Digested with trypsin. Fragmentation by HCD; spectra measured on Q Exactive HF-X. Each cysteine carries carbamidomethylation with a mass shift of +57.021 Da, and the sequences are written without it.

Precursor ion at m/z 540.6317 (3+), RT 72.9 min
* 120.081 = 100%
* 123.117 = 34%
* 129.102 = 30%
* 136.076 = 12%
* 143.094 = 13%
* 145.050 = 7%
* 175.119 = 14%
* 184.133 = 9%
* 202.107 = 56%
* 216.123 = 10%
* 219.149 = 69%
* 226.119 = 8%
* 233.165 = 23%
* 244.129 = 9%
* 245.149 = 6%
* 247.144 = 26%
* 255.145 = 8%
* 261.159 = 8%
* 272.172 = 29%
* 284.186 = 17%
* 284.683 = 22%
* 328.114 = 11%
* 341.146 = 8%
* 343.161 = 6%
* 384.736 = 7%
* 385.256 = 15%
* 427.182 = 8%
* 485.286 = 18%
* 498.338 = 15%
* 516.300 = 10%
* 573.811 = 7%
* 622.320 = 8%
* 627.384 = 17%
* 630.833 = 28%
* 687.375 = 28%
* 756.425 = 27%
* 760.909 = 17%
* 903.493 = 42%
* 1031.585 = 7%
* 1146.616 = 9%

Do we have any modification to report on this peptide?
No modifications to list.

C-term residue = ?
Arginine [R].

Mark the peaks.
175.119 = y(1) | 272.172 = y(2) | 385.256 = y(3) | 498.338 = y(4) | 627.384 = y(5) | 756.425 = y(6) | 903.493 = y(7) | 1031.585 = y(8) | 516.300 = y(8) 2+ | 1146.616 = y(9) | 573.811 = y(9) 2+ | 630.833 = y(10) 2+ | 687.375 = y(11) 2+ | 760.909 = y(12) 2+ | 247.144 = b(2) | 255.145 = y(2)-NH3 | 622.320 = y(10)-NH3 2+ | 219.149 = a(2) | 233.165 = FI-CO internal | 244.129 = DK internal | 261.159 = FI internal | 343.161 = IND internal | 120.081 = imm. F

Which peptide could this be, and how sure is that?
VFINDKFEELLPR
Probability correct: 99%

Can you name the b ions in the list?
b2.